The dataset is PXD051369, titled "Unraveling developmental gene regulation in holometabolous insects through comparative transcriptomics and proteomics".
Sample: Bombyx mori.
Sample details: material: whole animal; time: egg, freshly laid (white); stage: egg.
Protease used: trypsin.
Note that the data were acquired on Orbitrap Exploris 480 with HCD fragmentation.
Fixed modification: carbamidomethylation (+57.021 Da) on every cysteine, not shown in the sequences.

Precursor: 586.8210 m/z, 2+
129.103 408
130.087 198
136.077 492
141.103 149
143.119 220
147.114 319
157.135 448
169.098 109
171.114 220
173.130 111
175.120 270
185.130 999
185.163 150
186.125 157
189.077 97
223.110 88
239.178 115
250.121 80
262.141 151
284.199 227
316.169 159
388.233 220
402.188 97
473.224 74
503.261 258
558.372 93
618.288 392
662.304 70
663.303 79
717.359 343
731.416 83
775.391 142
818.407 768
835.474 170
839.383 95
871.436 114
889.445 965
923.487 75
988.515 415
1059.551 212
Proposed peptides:
1) IAVATVDDNVR, probability 99%
Modifications: none
Monoisotopic mass: 1171.6197 Da
Organism: Bombyx mori
Ions assigned:
129.103 408 ?
130.087 198 ?
136.077 492 ?
141.103 149 ?
143.119 220 int(AV-CO)
147.114 319 ?
157.135 448 a2
169.098 109 ?
171.114 220 int(AV)
173.130 111 ?
175.120 270 y1
185.130 999 b2
185.163 150 ?
186.125 157 ?
189.077 97 ?
223.110 88 ?
239.178 115 ?
250.121 80 ?
262.141 151 ?
284.199 227 b3
316.169 159 ?
388.233 220 y3
402.188 97 ?
473.224 74 ?
503.261 258 y4
558.372 93 ?
618.288 392 y5
662.304 70 ?
663.303 79 ?
717.359 343 y6
731.416 83 ?
775.391 142 ?
818.407 768 y7
835.474 170 ?
839.383 95 ?
871.436 114 y8-H2O
889.445 965 y8
923.487 75 ?
988.515 415 y9
1059.551 212 y10